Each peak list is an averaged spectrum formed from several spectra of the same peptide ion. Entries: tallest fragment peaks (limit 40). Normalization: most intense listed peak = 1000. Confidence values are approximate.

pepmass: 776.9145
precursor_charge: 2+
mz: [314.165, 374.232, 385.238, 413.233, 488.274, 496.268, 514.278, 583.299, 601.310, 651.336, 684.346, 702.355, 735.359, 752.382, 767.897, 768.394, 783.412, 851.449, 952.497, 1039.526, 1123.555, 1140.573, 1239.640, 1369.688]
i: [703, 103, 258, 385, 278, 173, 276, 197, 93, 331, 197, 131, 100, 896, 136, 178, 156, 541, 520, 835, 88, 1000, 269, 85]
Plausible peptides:
1. LAEVTSTVTYNLNK	high
Modified residues: none | Molecular formula: C68H113N17O24 | Intensity explained: 99% | Order not fixed by the main ion series: L1-E3, L12-K14
Fragment annotation:
- b3+, 314.17
- y3+, 374.23
- a4+, 385.24
- b4+, 413.23
- y4+, 488.27
- b5-H2O+, 496.27
- b5+, 514.28
- b6-H2O+, 583.30
- b6+, 601.31
- y5+, 651.34
- b7-H2O+, 684.35
- b7+, 702.36
- y6-NH3+, 735.36
- y6+, 752.38
- p-H2O++, 767.90
- p-NH3++, 768.39
- b8-H2O+, 783.41
- y7+, 851.45
- y8+, 952.50
- y9+, 1039.53
- y10-NH3+, 1123.56
- y10+, 1140.57
- y11+, 1239.64

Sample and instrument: Organism(s): Zea mays. Precursors were fragmented using CID.